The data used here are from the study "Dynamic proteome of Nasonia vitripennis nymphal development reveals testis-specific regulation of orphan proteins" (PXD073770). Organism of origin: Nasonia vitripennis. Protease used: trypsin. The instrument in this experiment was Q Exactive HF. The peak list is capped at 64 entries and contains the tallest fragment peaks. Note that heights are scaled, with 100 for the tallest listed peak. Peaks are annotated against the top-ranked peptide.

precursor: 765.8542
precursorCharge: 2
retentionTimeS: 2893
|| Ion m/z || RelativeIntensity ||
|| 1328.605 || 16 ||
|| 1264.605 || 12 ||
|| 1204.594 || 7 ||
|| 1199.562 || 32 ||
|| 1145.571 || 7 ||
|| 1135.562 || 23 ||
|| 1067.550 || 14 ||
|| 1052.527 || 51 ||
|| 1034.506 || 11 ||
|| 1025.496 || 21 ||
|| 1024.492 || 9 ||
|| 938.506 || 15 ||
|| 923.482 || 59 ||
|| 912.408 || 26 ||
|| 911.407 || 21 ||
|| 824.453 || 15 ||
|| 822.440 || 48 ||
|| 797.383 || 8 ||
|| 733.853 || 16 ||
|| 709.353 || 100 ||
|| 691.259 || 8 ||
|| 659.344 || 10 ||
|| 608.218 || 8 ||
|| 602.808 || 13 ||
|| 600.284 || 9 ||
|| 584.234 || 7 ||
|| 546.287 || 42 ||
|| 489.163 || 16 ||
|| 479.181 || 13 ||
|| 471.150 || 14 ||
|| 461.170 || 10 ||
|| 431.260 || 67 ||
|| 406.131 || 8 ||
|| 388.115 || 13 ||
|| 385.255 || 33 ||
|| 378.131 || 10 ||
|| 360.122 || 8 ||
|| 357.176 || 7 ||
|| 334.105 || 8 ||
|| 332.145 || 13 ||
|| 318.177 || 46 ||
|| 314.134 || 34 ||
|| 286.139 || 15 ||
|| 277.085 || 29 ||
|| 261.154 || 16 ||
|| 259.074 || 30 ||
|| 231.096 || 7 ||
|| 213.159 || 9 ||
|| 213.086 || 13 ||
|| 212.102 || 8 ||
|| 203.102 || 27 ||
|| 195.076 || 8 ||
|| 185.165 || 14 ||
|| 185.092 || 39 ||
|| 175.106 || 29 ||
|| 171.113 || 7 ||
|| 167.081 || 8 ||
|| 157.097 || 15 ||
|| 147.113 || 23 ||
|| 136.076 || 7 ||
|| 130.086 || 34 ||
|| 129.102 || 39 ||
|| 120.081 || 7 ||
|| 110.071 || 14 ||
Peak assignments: 709.353 [y(6)]; 431.260 [y(4)]; 923.482 [y(8)]; 1052.527 [y(9)]; 822.440 [y(7)]; 318.177 [y(3)]; 546.287 [y(5)]; 185.092 [b(2)-H2O]; 129.102 [y(1)-H2O]; 130.086 [y(1)-NH3]; 314.134 [b(3)-H2O]; 1199.562 [y(10)]; 259.074 [int EM[+15.9949]-H2O]; 277.085 [int EM[+15.9949]]; 175.106 [a(2)]; 203.102 [b(2)]; 1135.562 [y(10)-CH4SO]; 147.113 [y(1)]; 1328.605 [y(11)]; 261.154 [y(2)]; 733.853 [precursor-CH4SO++]; 286.139 [int DLG]; 479.181 [b(4)]; 332.145 [b(3)]; 213.086 [int TE-H2O]; 388.115 [int EM[+15.9949]E-H2O]; 1264.605 [y(11)-CH4SO]; 1034.506 [y(9)-H2O]; 461.170 [b(4)-H2O]; 378.131 [int TEM[+15.9949]]; 600.284 [y(10)++]; 360.122 [int TEM[+15.9949]-H2O]; 608.218 [b(5)]; 406.131 [int EM[+15.9949]E]; 691.259 [b(6)-H2O]; 136.076 [imm Y]; 231.096 [int TE]; 171.113 [int LG]
Suggested sequence: TTEM[+15.9949]ETIYDLGNK
Probability: 99%
Other candidates: none in contention
Chemical formula: C64H103N15O26S
Calculated mass: 1529.6919 Da
Bond coverage: 11 of 12
Protein: RuvB-like helicase (100122898, A0A7M7H228)
Organism: Nasonia vitripennis
Neutral mass: 1529.694 Da